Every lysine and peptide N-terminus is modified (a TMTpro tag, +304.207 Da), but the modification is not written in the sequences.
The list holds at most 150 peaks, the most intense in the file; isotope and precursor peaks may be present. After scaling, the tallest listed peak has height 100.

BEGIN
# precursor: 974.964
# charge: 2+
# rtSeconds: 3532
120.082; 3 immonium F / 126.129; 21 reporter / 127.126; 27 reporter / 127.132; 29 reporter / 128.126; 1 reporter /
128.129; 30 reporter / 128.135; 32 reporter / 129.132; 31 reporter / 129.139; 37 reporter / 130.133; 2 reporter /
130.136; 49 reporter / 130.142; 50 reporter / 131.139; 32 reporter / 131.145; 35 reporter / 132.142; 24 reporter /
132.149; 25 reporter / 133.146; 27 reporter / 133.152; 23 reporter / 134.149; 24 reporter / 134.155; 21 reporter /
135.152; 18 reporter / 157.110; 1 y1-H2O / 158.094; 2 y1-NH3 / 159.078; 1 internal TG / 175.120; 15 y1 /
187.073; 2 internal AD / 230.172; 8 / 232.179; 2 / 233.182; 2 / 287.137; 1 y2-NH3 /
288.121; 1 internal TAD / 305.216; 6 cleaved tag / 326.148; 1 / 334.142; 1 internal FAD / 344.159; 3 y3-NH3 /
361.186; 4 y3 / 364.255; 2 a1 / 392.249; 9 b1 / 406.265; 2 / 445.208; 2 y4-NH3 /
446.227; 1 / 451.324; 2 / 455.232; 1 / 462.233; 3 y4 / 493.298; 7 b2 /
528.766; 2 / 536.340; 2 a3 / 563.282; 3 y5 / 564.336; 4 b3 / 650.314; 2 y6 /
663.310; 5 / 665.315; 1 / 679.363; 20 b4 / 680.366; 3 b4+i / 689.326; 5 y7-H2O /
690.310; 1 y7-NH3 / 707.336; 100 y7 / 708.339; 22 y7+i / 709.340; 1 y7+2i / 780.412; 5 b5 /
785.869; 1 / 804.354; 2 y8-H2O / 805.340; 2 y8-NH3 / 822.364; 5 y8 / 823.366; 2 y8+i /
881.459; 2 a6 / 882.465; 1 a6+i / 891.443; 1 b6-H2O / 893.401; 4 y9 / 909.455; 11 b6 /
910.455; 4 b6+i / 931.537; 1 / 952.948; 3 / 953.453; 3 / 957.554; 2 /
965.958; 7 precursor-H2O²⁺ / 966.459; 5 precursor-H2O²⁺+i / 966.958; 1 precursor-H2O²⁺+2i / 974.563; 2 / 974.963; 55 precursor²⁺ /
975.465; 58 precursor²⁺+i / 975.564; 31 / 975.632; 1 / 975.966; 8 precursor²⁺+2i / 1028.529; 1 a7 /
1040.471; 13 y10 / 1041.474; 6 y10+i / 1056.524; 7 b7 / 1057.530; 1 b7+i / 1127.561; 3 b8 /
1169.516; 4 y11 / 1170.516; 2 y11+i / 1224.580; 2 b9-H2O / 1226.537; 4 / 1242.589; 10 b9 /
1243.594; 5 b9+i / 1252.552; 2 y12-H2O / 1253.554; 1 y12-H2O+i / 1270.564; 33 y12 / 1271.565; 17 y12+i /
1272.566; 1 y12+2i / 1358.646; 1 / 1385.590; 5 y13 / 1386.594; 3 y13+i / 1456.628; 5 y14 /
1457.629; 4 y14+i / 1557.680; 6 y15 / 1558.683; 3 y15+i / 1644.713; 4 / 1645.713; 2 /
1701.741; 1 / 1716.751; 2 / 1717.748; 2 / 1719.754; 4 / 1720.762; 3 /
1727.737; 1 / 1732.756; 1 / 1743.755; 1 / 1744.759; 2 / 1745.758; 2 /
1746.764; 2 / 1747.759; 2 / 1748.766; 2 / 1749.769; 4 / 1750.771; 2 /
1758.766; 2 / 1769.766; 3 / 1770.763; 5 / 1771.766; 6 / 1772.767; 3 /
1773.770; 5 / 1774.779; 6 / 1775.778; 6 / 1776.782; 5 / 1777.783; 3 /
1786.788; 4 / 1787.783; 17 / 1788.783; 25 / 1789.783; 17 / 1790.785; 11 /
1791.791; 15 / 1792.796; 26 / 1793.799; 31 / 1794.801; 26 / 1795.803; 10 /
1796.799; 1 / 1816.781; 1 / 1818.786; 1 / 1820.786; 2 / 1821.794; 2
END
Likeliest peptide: STADTEFADGSTTGER (99%)
Modifications: only the fixed ones | Explained intensity: 75% | Cleavages seen: 14 of 15 | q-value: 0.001 | Protein match: 3'-5' RNA helicase YTHDC2 (Ythdc2, B2RR83) | Organism: Mus musculus | Observed mass: 1947.913 Da

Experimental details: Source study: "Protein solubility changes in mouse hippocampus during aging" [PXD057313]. The biological material was derived from Mus musculus. Sample details: run type: fraction series; material: hippocampus; fraction: 13. Proteolysis: trypsin. How were the spectra acquired? On Orbitrap Exploris 480, using HCD.